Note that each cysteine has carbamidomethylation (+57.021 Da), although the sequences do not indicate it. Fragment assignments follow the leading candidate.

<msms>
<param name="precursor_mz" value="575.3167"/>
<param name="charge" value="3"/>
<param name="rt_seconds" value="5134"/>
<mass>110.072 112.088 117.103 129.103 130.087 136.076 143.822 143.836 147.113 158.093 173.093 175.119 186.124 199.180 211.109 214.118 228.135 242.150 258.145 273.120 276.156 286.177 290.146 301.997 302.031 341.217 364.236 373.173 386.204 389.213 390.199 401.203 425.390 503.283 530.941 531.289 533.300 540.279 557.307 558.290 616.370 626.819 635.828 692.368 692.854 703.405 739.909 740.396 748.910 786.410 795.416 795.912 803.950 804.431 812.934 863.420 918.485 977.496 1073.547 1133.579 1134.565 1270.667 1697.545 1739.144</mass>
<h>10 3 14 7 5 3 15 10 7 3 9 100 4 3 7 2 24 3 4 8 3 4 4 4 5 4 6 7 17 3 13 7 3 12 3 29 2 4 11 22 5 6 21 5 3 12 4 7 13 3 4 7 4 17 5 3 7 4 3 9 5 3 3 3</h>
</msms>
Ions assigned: 110.07 H immonium, 129.10 y1-H2O, 130.09 y1-NH3, 147.11 y1, 211.11 b2-NH3, 228.14 b2, 242.15 QL internal, 258.15 y2-H2O, 276.16 y2, 341.22 b3, 364.24 LLH internal, 373.17 y3-NH3, 390.20 y3, 503.28 y4, 558.29 y10-H2O²⁺, 616.37 y5, 626.82 y11-H2O²⁺, 635.83 y11²⁺, 692.37 y12²⁺, 703.41 y6, 739.91 y13-H2O²⁺, 740.40 y13-NH3²⁺, 748.91 y13²⁺, 812.93 y14²⁺, 918.49 y8, 1133.58 y10
Candidates, best first:
  VQLLHSQNTSLINQ(+0.98)K (prob. 0.95)
Formula: C74H126N22O25 | Monoisotopic mass: 1722.9264 Da | Error: +1.1 ppm | Cleavages seen: 12 of 14 | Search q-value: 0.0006 | Residues the ladder does not order: S6-Q7, N8-T9

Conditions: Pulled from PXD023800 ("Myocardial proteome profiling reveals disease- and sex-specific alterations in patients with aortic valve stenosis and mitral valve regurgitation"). Derived from Homo sapiens. Sample conditions: run type: pooled QC; method: Q Exactive HF-X, label-free data-dependent acquisition, unfractionated. The digest was prepared with trypsin. Tandem mass spectra were obtained by HCD.